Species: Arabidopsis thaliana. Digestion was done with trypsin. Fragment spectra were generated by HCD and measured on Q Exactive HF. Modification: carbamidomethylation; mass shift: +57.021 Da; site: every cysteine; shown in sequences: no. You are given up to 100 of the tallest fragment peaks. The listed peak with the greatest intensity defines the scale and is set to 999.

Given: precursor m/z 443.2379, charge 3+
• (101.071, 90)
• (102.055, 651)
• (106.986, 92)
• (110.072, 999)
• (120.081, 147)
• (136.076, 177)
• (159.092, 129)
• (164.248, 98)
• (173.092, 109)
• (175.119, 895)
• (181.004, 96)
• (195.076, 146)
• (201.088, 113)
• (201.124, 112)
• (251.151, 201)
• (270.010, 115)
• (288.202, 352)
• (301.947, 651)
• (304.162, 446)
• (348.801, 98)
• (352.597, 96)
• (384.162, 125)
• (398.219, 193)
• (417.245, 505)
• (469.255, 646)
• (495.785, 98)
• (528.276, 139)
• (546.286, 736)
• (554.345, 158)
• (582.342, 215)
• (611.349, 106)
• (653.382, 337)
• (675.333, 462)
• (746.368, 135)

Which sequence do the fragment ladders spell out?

The 3+ precursor at m/z 443.2379 corresponds to a neutral mass of 1326.692 Da.

y ladder from the C-terminus, baseline water + proton = 19.018:
y1 175.119: +156.101 = R
y2 304.162: +129.043 = E
y3 417.245: +113.083 = L/I
y4 546.286: +129.041 = E
y5 675.333: +129.047 = E
y6 746.368: +71.035 = A
Delta (MH+ - last y): 581.33 = residues not identified by this step

b series (read from the N-terminus; start 1.007, a proton):
b2 251.151: +250.144 = a gap that may be H + L/I (this step gives no order)
b3 398.219: +147.068 = F
b4 469.255: +71.036 = A
b5 582.342: +113.087 = L/I
b6 653.382: +71.040 = A

Putting the steps together: [250.144 Da]FALAEELER. This is not a full sequence. L stands for leucine or isoleucine, which have the same mass.

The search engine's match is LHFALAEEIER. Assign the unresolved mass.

- LH: calculated 250.143, observed 250.144
The whole peptide comes to 1326.693 Da, against 1326.692 measured.

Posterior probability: 99%
Ions assigned:
102.06,Imm-E
110.07,Imm-H
120.08,Imm-F
173.09,internal AE-CO
175.12,y(1)
201.09,internal AE
251.15,b(2)
304.16,y(2)
398.22,b(3)
417.25,y(3)
469.26,b(4)
528.28,y(4)-H2O
546.29,y(4)
554.35,a(5)
582.34,b(5)
653.38,b(6)
675.33,y(5)
746.37,y(6)